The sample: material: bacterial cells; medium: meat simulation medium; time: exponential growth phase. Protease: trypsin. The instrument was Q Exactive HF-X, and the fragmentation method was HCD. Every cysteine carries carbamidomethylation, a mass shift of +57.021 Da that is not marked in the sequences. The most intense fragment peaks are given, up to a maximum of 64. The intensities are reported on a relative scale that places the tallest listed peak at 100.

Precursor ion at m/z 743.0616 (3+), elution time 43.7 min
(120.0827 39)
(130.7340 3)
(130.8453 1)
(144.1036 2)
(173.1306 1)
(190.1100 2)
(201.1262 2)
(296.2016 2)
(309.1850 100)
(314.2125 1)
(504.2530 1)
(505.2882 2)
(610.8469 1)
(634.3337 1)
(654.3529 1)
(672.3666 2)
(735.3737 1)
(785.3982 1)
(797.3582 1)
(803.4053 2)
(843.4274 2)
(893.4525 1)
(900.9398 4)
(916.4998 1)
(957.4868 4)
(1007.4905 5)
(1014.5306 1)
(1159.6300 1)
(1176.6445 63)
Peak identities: 797.3582 y6; 1007.4905 y8 +PL; 504.2530 y8(2+); 843.4274 y14(2+); 900.9398 y15(2+) +D; 957.4868 y16(2+) +I; 201.1262 b2 +LS; 314.2125 b3 +I; 610.8469 b11(2+); 296.2016 b3-H2O; 173.1306 a2
Proposed sequence: LSIIDVEKGHQPLSYENER
P(correct): 90%
Could also be: -
Elemental formula: C97H155N27O33
Monoisotopic mass: 2226.1281 Da
Mass error: +15.7 ppm
Backbone bonds with an ion: 6 of 18
Precursor neutral mass: 2226.163 Da
Order not fixed by the main ion series: L1-S2, V6-Q11, P12-L13, S14-R19